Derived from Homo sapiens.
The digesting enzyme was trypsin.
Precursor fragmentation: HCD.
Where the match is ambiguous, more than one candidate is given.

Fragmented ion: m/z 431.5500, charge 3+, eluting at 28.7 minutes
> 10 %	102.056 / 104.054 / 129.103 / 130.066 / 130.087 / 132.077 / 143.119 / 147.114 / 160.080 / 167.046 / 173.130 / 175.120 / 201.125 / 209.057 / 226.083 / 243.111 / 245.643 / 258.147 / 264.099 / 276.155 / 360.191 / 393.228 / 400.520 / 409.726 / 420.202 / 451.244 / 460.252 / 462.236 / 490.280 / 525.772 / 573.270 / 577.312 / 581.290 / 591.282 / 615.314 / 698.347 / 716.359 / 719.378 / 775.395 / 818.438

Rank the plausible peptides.
  NQMTVKEWEK (prob. 99%)

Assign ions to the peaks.
y1 at 147.114; y2 at 276.155; y3 at 462.236; y4 at 591.282; y5 at 719.378; y5^2 at 360.191; y6 at 818.438; y6^2 at 409.726; y7^2 at 460.252; y8^2 at 525.772; b2 at 243.111; y1-18 at 129.103; y1-17 at 130.087; y2-18 at 258.147; y4-18 at 573.270; y7-18^2 at 451.244; y9-17^2 at 581.290; b2-17 at 226.083; int(TV-28) at 173.130; int(TV) at 201.125; imm E at 102.056; imm M at 104.054